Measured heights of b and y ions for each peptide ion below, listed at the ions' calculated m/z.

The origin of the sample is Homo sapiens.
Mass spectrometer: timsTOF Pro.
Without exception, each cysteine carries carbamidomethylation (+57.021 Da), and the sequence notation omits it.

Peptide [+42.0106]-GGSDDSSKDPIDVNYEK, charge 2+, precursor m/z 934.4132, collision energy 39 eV
474.1467 773 b(5), 553.2617 404 y(4), 561.1787 131 b(6),
652.3301 738 y(5), 767.3570 619 y(6), 776.3057 262 b(8),
880.4411 262 y(7), 891.3326 999 b(9), 977.4938 131 y(8)

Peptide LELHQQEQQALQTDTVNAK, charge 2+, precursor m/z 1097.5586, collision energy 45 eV
332.1928 558 y(3), 431.2613 999 y(4), 493.2769 632 b(4),
532.3090 661 y(5), 621.3355 676 b(5), 749.3940 543 b(6),
876.4421 353 y(8), 878.4366 852 b(7), 1205.5909 147 b(10),
1445.7230 353 y(13)

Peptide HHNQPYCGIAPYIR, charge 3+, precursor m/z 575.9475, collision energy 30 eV
259.1169 401 b(4)++, 274.6632 134 y(4)++, 288.2030 229 y(2),
307.6433 368 b(5)++, 389.1680 249 b(3), 389.1750 301 b(6)++,
451.2664 272 y(3), 497.7010 282 b(8)++, 517.2266 999 b(4),
548.3191 765 y(4), 605.3079 401 y(10)++, 619.3562 927 y(5),
732.4403 205 y(6), 776.3617 397 b(13)++, 777.3427 153 b(6),
789.4617 483 y(7), 949.4924 435 y(8), 994.3948 196 b(8),
1107.4789 196 b(9), 1112.5558 129 y(9), 1178.5160 205 b(10),
1209.6085 124 y(10)

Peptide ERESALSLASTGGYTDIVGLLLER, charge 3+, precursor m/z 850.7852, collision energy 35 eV
304.1616 252 y(2), 417.2456 631 y(3), 479.2536 883 b(9)++,
502.2256 631 b(4), 522.7697 610 b(10)++, 530.3297 662 y(4),
643.4138 368 y(5), 646.3665 831 y(11)++, 686.3468 463 b(6),
700.4352 715 y(6), 762.3704 999 b(15)++, 773.3788 747 b(7),
799.5036 515 y(7), 876.4260 789 b(17)++, 886.4629 568 b(8),
889.4883 873 y(17)++, 957.5000 221 b(9), 1027.6146 337 y(9),
1044.5320 273 b(10), 1068.5809 599 y(21)++, 1128.6624 789 y(10),
1133.1023 757 y(22)++, 1259.6227 116 b(13), 1291.7256 463 y(11)

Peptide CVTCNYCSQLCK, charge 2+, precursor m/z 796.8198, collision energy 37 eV
260.1064 756 b(2), 307.1435 401 y(2), 361.1540 576 b(3),
420.2275 999 y(3), 521.1847 327 b(4), 548.2861 293 y(4),
635.2276 113 b(5), 635.3181 406 y(5), 795.3488 762 y(6),
798.2909 361 b(6), 958.3216 333 b(7), 958.4121 722 y(7),
1045.3536 62 b(8), 1072.4551 119 y(8), 1173.4122 203 b(9),
1232.4857 119 y(9), 1286.4962 56 b(10), 1333.5333 322 y(10)

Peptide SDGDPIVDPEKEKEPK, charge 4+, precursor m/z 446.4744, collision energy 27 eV
375.1147 581 b(4), 444.2453 434 y(7)++, 472.1674 303 b(5),
492.7717 426 y(8)++, 501.3031 483 y(4), 550.2852 573 y(9)++,
585.2515 581 b(6), 599.8193 999 y(10)++, 630.3457 328 y(5),
704.8878 221 y(12)++, 758.4407 516 y(6), 887.4833 622 y(7),
984.5360 540 y(8)